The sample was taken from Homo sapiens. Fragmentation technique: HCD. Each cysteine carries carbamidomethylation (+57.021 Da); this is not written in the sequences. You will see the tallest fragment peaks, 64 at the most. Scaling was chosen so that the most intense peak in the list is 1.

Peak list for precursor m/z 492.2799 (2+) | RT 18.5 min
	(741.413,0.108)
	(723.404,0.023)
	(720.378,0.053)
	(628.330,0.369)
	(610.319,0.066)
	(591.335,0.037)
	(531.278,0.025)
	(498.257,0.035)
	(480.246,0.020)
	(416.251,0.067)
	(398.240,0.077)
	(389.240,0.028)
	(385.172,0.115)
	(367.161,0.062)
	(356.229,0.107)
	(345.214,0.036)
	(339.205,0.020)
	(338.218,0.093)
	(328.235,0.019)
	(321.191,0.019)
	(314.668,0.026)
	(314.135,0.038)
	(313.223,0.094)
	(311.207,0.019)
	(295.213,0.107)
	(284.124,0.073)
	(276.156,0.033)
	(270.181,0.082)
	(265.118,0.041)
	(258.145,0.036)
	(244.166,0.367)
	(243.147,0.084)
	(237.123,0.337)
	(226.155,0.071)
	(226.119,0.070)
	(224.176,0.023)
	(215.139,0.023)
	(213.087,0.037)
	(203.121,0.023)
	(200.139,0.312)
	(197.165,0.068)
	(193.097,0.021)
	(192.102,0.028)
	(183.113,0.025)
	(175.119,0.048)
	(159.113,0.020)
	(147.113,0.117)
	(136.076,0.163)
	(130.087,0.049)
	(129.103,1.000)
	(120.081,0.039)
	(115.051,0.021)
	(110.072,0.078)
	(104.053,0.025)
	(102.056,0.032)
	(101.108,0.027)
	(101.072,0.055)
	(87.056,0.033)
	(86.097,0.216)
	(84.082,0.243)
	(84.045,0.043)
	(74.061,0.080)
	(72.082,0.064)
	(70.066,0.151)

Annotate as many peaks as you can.
147.113 y1; 244.166 y2; 345.214 y3; 416.251 y4; 531.278 y5; 628.330 y6; 314.668 y6²⁺; 741.413 y7; 115.051 b1; 243.147 b2; 356.229 b3; 129.103 y1-H2O; 130.087 y1-NH3; 226.155 y2-H2O; 398.240 y4-H2O; 610.319 y6-H2O; 723.404 y7-H2O; 226.119 b2-NH3; 338.218 b3-H2O; 339.205 b3-NH3; 87.056 a1; 328.235 a3; 284.124 internal PDA; 385.172 internal PDAT; 70.066 imm P; 74.061 imm T; 84.082 imm K-NH3; 86.097 imm L/I; 101.108 imm K

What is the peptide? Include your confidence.
[Carbamyl]-AKLPDATPK 0.99

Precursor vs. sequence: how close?
Taking 492.2796 as the calculated m/z, the error equals +0.5 ppm.

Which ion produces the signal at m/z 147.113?
The m/z 147.113 peak is y1, meaning the last residue (K), charge 1+.

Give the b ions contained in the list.
b1, b2 and b3.